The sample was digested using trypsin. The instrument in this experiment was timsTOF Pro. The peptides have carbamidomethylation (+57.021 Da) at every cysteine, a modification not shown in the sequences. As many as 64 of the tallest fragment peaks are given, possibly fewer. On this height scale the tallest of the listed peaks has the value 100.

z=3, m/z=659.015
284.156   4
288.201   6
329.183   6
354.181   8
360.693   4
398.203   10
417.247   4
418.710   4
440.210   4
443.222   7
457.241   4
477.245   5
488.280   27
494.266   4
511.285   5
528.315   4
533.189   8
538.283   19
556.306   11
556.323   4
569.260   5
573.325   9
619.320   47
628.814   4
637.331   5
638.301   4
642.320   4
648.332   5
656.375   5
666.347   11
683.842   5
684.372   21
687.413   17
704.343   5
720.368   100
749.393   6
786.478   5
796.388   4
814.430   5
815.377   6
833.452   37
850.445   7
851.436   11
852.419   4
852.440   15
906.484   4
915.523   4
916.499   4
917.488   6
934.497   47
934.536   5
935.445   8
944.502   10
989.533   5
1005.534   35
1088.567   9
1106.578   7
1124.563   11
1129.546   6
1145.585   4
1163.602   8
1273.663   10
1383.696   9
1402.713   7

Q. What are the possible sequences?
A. QVTNLQQGTATLTMAEIR
Posterior probability: 0.99

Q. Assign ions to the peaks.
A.
m/z 720.368: y6
m/z 934.497: y8
m/z 619.320: y5
m/z 833.452: y7
m/z 1005.534: y9
m/z 488.280: y4
m/z 666.347: b6-H2O
m/z 851.436: b8-H2O
m/z 556.306: b5
m/z 1124.563: b11-H2O
m/z 1088.567: y10-H2O
m/z 1163.602: y11
m/z 1106.578: y10
m/z 443.222: b4
m/z 329.183: b3
m/z 288.201: y2
m/z 637.331: y12-H2O++
m/z 852.419: b8-NH3
m/z 457.241: internal-TNLQ
m/z 494.266: y9-H2O++
m/z 1145.585: y11-H2O
m/z 417.247: y3
m/z 528.315: a5